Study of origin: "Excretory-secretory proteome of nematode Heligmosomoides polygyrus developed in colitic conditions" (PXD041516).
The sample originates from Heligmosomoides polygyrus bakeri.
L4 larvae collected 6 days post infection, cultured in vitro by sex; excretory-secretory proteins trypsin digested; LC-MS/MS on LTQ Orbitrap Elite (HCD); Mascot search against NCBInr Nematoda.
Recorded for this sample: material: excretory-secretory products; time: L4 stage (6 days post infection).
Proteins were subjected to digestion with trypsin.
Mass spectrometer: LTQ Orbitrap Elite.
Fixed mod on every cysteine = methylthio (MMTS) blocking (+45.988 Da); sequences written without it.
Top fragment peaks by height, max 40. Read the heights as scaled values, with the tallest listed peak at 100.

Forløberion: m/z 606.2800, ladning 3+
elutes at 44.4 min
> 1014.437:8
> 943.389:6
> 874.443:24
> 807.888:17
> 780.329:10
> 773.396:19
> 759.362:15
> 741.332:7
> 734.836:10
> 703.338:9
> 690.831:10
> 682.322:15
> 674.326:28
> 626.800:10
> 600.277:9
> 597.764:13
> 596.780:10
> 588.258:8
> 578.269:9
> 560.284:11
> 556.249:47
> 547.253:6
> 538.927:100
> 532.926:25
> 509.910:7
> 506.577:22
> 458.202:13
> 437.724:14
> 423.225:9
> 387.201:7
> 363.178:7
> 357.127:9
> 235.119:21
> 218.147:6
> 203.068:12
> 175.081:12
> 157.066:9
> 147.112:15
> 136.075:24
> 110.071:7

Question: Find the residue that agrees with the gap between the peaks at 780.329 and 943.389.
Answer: Gap 163.060: tyrosine (Y), residue mass 163.063.

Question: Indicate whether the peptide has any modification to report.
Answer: No reportable modification.

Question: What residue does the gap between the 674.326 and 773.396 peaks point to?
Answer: Observed difference: 99.070. Matching residue: valine (V). Residue mass: 99.068.

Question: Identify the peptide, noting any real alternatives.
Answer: SDPHQGTGYTVNHFEK (near certain)

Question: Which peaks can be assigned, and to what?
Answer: 147.11 y1, 423.23 y3, 560.28 y4, 674.33 y5, 773.40 y6, 387.20 y6++, 874.44 y7, 437.72 y7++, 626.80 y11++, 690.83 y12++, 759.36 y13++, 506.58 y13+++, 807.89 y14++, 538.93 y14+++, 203.07 b2, 780.33 b8, 943.39 b9, 682.32 y12-NH3++, 600.28 precursor-H2O+++, 235.12 int(PH), 363.18 int(PHQ), 578.27 int(PHQGTG), 110.07 Imm-H, 136.08 Imm-Y